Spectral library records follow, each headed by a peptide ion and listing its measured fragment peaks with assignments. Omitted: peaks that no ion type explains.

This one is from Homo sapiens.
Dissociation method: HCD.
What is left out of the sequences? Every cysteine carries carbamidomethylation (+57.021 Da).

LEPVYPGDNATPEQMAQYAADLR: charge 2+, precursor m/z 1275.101
(136.076 8%)(imm(Y)) (169.134 42%)(internal PV-CO) (175.119 10%)(y1) (197.129 49%)(internal PV) (243.134 15%)(b2) (270.109 7%)(internal PGD) (288.203 50%)(y2) (340.187 17%)(b3) (360.192 29%)(internal PVY) (384.152 12%)(internal PGDN)
(403.229 6%)(y3) (433.170 8%)(internal YPGD) (439.255 4%)(b4) (455.188 9%)(internal PGDNA) (474.269 6%)(y4) (545.304 9%)(y5) (556.237 15%)(internal PGDNAT) (602.319 8%)(b5) (708.367 7%)(y6) (836.428 8%)(y7)
(907.460 7%)(y8) (1038.506 9%)(y9) (1055.983 7%)(y19++) (1166.564 10%)(y10) (1392.658 100%)(y12) (1493.702 22%)(y13) (1564.736 8%)(y14) (1678.777 18%)(y15) (1850.838 10%)(y17) (1947.886 69%)(y18)
Confidence in the match: 99%

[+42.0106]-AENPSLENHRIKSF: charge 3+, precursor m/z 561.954
(102.055 47%)(imm(E)) (110.071 12%)(imm(H)) (114.055 27%)(b1) (120.081 22%)(imm(F)) (157.097 6%)(internal PS-CO) (173.128 5%)(internal SL-CO) (185.092 8%)(internal PS) (201.123 6%)(internal SL) (216.099 4%)(internal EN-CO) (226.082 16%)(internal EN-H2O)
(243.097 18%)(b2) (244.092 10%)(internal EN) (253.117 5%)(y2) (381.212 5%)(y3) (443.242 16%)(y11+++) (515.775 4%)(y8++) (572.315 13%)(y9++) (606.830 4%)(y10-H2O++) (615.831 29%)(y10++) (650.404 5%)(y5)
(655.356 6%)(y11-H2O++) (655.846 11%)(y11-NH3++) (664.359 100%)(y11++) (712.869 8%)(y12-NH3++) (721.380 14%)(y12++) (777.392 9%)(y13-NH3++) (785.904 4%)(y13++) (787.451 5%)(y6) (901.507 14%)(y7) (1030.535 13%)(y8)
(1143.625 8%)(y9) (1230.656 8%)(y10)
Confidence in the match: 99%